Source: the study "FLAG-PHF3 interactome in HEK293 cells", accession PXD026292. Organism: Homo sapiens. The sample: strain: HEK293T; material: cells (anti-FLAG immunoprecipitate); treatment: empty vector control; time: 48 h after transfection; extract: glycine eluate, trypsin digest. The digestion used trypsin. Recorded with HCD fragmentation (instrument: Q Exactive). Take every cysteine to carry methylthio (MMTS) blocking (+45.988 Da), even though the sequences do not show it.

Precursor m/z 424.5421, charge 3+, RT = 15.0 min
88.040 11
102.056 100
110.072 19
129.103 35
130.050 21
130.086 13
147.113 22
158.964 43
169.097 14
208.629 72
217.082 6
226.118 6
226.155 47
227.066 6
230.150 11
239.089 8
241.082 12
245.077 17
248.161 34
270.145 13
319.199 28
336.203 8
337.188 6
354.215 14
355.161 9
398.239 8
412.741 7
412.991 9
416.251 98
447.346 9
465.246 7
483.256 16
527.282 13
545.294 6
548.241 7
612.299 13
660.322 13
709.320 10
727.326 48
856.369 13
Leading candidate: KPQEEDEPATK 99%
Molecular formula: C53H86N14O22 | Mass error: +0.3 ppm | Bonds covered: 9 of 10 | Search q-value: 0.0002 | Protein match: Transcription factor E2F7 (E2F7, Q96AV8) | Location: 601-611
Peak annotations:
y(1) +K: 147.113
y(2) +T: 248.161
y(3) +A: 319.199
y(4) +P: 416.251
y(4)++: 208.629
y(5) +E: 545.294
y(6) +D: 660.322
b(2) +KP: 226.155
b(3) +Q: 354.215
b(4) +E: 483.256
b(5) +E: 612.299
b(6) +D: 727.326
b(7) +E: 856.369
y(1)-H2O: 129.103
y(1)-NH3: 130.086
y(2)-H2O: 230.150
y(4)-H2O: 398.239
y(5)-H2O: 527.282
b(3)-H2O: 336.203
b(3)-NH3: 337.188
b(3)-NH3++: 169.097
b(4)-H2O: 465.246
b(6)-H2O: 709.320
b(6)-H2O++: 355.161
int(ED-CO): 217.082
int(PQ): 226.118
int(ED-H2O): 227.066
int(ED): 245.077
int(PAT): 270.145
immonium D: 88.040
immonium E: 102.056